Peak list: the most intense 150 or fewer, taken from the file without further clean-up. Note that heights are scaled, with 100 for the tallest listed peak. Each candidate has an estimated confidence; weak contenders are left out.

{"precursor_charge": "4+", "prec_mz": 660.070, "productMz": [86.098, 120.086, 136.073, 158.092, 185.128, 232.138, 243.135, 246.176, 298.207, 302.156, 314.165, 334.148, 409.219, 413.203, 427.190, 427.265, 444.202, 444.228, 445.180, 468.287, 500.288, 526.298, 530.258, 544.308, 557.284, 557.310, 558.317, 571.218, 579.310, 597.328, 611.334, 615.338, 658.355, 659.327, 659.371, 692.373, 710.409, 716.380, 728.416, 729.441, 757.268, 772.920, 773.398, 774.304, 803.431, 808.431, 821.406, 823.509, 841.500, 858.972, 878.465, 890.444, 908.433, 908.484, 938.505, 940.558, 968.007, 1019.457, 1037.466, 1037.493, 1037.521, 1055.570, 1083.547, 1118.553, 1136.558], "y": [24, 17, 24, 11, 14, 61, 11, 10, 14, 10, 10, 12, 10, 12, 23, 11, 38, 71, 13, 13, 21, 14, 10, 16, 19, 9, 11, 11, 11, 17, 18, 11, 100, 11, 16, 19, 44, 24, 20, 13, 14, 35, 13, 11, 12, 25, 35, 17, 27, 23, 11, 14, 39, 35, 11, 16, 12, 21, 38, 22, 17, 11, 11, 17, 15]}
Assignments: 246.18 y2, 716.38 y12++, 772.92 y13++, 808.43 y14++, 858.97 y15++, 968.01 y17++, 774.30 b8, 757.27 b8-NH3, 158.09 a2, 86.10 immonium L/I
Putative peptide: NADNNSSAFTALSEERDQLLSQVK
Chance of being right: 0.90
Bonds covered: 7 of 23
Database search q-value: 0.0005
Protein match: Golgin subfamily B member 1 (GOLGB1, Q14789)
Organism: Homo sapiens
Observed mass: 2636.251 Da

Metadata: Material from Homo sapiens was analysed. Protease used: trypsin. Data were collected on TripleTOF 5600.